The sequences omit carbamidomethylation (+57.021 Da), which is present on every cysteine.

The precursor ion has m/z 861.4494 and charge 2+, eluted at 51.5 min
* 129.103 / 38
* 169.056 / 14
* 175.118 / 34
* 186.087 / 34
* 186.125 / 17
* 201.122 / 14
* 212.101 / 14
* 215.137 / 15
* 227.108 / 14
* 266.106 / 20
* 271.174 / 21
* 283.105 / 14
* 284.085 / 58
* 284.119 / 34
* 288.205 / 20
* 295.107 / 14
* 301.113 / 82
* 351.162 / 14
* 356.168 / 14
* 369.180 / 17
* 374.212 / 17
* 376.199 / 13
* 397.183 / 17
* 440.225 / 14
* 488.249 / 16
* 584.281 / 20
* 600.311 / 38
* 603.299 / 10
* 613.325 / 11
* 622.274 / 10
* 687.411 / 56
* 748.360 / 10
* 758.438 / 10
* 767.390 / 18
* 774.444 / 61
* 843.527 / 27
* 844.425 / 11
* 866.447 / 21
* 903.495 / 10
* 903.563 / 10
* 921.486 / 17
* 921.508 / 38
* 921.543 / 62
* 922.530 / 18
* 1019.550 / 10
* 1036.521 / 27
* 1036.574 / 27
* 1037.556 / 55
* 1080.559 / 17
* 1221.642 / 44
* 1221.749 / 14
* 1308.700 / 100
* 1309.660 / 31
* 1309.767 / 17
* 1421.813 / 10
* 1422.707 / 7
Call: GQDLSGKDFSGQTLIR
Match confidence: near certain
Modifications: none | Calculated monoisotopic mass: 1720.8744 Da | Mass error: +5.7 ppm | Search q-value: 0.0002 | Residues whose order the peaks leave open: G1-Q2, G6-D8, G11-L14
Assignments: 1308.700 = y12; 301.113 = b3; 774.444 = y7; 284.085 = b3-NH3; 687.411 = y6; 1221.642 = y11; 921.508 = y8; 175.118 = y1; 186.087 = b2; 271.174 = y2-NH3; 288.205 = y2; 215.137 = internal TL; 283.105 = b3-H2O; 201.122 = internal LS; 903.495 = y8-H2O

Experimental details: Sample from Arabidopsis thaliana. Peptides were generated by digestion with trypsin.